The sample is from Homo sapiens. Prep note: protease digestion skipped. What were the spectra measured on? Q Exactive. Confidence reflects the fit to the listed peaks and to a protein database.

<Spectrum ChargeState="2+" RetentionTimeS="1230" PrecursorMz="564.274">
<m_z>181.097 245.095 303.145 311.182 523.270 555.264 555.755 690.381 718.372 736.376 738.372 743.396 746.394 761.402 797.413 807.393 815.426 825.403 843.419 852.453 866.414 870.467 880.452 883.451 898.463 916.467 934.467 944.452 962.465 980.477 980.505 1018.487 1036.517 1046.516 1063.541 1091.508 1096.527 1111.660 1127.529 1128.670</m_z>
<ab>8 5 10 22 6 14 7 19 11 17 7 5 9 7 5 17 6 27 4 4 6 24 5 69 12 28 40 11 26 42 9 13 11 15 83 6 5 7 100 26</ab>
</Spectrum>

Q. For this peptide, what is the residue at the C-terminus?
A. Phenylalanine, F.

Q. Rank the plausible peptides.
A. M(+15.99)PHRISSHF
Match probability: 0.99

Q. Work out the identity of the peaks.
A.
181.097: b2-CH4SO
245.095: b2
303.145: y2
555.264: parent-H2O²⁺
555.755: parent-NH3²⁺
738.372: b6
746.394: y6
761.402: b7-CH4SO
797.413: a7
807.393: b7-H2O
825.403: b7
883.451: y7
898.463: b8-CH4SO
934.467: a8
944.452: b8-H2O
962.465: b8
980.505: y8

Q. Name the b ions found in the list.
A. b2, b6, b7 and b8.